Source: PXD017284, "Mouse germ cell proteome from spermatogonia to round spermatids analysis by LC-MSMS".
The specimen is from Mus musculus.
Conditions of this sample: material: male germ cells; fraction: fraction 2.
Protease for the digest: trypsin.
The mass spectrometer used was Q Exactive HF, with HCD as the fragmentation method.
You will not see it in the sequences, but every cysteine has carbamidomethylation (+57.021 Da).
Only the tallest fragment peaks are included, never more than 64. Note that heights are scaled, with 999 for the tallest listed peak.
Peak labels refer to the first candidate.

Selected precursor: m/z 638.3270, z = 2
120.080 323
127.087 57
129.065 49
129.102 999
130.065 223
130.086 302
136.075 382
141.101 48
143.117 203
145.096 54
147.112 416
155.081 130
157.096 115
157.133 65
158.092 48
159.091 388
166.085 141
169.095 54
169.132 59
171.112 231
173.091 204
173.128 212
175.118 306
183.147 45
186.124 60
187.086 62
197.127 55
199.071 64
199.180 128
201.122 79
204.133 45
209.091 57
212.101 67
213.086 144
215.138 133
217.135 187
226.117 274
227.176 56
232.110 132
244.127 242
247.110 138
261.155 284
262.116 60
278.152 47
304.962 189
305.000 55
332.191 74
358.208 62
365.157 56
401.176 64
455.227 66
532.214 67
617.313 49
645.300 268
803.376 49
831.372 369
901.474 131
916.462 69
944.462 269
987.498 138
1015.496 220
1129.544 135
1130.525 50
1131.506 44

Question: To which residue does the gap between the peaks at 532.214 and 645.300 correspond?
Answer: Here the gap is 113.086, a match for leucine or isoleucine (L/I) with its residue mass of 113.084.

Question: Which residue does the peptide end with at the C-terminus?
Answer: It is lysine (K).

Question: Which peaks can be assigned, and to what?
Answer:
129.10	y1-H2O
130.09	y1-NH3
147.11	y1
159.09	Imm-W
244.13	y2-NH3
261.16	y2
332.19	y3
401.18	b3
532.21	b4
645.30	b5
831.37	b6
916.46	a7
944.46	b7
987.50	a8
1015.50	b8
1129.54	b9

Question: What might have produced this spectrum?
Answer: REDMIWLANK
How sure: 99%
Not ruled out: none

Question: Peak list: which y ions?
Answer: y1, y2 and y3.